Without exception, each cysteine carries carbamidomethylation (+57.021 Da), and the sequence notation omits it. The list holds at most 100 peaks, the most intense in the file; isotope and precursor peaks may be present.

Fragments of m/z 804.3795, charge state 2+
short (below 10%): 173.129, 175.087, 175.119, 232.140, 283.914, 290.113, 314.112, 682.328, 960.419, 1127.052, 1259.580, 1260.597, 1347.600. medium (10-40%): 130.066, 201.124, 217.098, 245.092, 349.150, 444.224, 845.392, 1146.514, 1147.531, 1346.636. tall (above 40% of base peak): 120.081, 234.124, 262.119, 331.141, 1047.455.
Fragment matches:
| m/z | ion |
|---|---|
| 175.119 | y1 +R |
| 232.140 | y2 +G |
| 682.328 | y6 |
| 845.392 | y7 +Y |
| 960.419 | y8 +D |
| 1047.455 | y9 +S |
| 1146.514 | y10 +V |
| 1346.636 | y12 +SL |
| 262.119 | b2 +NF |
| 349.150 | b3 +S |
| 245.092 | b2-NH3 |
| 331.141 | b3-H2O |
| 444.224 | b4-H2O |
| 234.124 | a2 |
| 173.129 | int. SL-CO |
| 201.124 | int. SL |
| 120.081 | Imm-F |
Best match: NFSLVSDYMTAFGR
Match confidence: 0.99
Lower-ranked matches: none close
Modified residues: none
Chemical formula: C72H106N18O22S
Theoretical neutral mass: 1606.7450 Da
Error: -0.3 ppm
Matched intensity: 87%
Backbone bonds with an ion: 9 of 13
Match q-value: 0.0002
From protein: Small ribosomal subunit protein bS18m (SMACR_02695, A0A8S8ZZX0)
Residues: 168-181
Order not fixed by the main ion series: N1-F2, M9-F12

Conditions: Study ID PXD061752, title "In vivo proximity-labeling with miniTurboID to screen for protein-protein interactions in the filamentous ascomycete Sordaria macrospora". Species sampled: Sordaria macrospora. Recorded for this sample: material: mycelium, biotin affinity-enriched proteins; medium: Biomalt maize medium. Cleaved with trypsin. The peptides were measured on Q Exactive HF. Charge deconvolution was applied to those fragments whose charge was readable.